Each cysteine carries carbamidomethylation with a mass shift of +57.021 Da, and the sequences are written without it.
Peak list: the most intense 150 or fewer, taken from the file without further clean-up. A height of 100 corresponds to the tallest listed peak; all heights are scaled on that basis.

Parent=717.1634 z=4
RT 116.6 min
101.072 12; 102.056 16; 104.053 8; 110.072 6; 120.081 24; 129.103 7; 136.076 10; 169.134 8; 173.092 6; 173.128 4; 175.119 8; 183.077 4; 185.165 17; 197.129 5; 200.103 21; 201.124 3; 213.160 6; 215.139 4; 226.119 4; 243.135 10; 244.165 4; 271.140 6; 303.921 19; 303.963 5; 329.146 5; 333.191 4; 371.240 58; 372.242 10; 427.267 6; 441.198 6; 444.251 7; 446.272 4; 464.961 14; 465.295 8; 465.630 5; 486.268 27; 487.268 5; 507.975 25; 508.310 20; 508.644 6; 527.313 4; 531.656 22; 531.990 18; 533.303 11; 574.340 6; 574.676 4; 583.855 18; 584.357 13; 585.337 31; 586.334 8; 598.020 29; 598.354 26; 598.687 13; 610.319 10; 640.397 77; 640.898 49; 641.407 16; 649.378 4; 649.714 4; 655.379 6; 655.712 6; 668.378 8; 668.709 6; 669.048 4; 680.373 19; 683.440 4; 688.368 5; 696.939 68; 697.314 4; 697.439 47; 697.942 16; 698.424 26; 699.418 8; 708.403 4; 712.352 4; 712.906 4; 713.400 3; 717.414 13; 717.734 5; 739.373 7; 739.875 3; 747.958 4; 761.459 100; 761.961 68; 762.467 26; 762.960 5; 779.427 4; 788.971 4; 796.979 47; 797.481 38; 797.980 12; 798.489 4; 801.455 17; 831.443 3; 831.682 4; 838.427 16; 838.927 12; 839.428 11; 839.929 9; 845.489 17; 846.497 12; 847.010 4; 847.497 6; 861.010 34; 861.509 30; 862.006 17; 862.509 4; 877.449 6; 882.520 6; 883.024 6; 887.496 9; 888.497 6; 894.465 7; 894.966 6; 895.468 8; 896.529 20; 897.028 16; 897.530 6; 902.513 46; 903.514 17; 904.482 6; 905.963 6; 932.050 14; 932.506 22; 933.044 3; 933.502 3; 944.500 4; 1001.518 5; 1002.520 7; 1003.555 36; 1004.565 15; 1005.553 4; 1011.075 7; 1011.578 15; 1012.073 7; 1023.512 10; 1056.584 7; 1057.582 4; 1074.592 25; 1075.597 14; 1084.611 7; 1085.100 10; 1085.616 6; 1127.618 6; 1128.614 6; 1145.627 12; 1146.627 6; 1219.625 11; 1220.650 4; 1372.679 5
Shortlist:
1) RGLLRPSTATLLLEAQAATGFLVDPVR (99%)
Modifications: none
Molecular formula: C128H217N37O37
Theoretical neutral mass: 2864.6236 Da
Explained intensity: 75%
Backbone bonds with an ion: 16 of 26
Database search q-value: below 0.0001
Protein match: Plectin (Plec, Q9QXS1)
Protein's organism: Mus musculus
Residues the ladder does not order: R1-T10, P25-V26
Labelled peaks:
y1+ +R	175.119
y3+ +PV	371.240
y4+ +D	486.268
y5+ +V	585.337
y6+ +L	698.424
y7+ +F	845.489
y8+ +G	902.513
y9+ +T	1003.555
y10+ +A	1074.592
y11+ +A	1145.627
b10++	527.313
b11++ +L	583.855
b12++ +L	640.397
b12+++	427.267
b13++ +L	696.939
b13+++	464.961
b14++ +E	761.459
b14+++	507.975
b15++ +A	796.979
b15+++	531.656
b16++ +Q	861.010
b16+++	574.340
b17++ +A	896.529
b17+++	598.020
b18++ +A	932.050
b19+++ +T	655.379
b20++ +G	1011.075
b21++ +F	1084.611
y10-H2O+	1056.584
y11-H2O+	1127.618
y11-NH3+	1128.614
prec-NH3++++	712.906
int(PV-CO)	169.134
int(TA)	173.092
int(LV-CO)	185.165
int(PV)	197.129
int(AQ)	200.103
int(LV)	213.160
int(TL)	215.139
int(LE)	243.135
int(AQA)	271.140
int(EAQ)	329.146
Q immonium	101.072
E immonium	102.056
F immonium	120.081
y3+ isotope	372.242
b13+++ isotope	465.295
b13+++ 2nd isotope	465.630
y4+ isotope	487.268
b14+++ isotope	508.310
b14+++ 2nd isotope	508.644
b15+++ isotope	531.990
b16+++ isotope	574.676
b11++ isotope	584.357
y5+ isotope	586.334
b17+++ isotope	598.354
b17+++ 2nd isotope	598.687
b12++ isotope	640.898
b19+++ isotope	655.712
b13++ isotope	697.439
b13++ 2nd isotope	697.942
b14++ isotope	761.961
b14++ 2nd isotope	762.467
b15++ isotope	797.481
b15++ 2nd isotope	797.980
y7+ isotope	846.497
y7+ 2nd isotope	847.497
b16++ isotope	861.509
b16++ 2nd isotope	862.006
b16++ 3rd isotope	862.509
b17++ isotope	897.028
b17++ 2nd isotope	897.530
y8+ isotope	903.514
y9+ isotope	1004.565
b20++ isotope	1011.578
b20++ 2nd isotope	1012.073
y10-H2O+ isotope	1057.582
y10+ isotope	1075.597
y11+ isotope	1146.627

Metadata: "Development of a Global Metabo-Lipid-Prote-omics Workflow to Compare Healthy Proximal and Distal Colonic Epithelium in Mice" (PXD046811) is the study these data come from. Species: Mus musculus. Sample details: genotype: wild type; health: healthy. The proteins underwent trypsin digestion. Note that the data were acquired on Q Exactive HF-X with HCD fragmentation.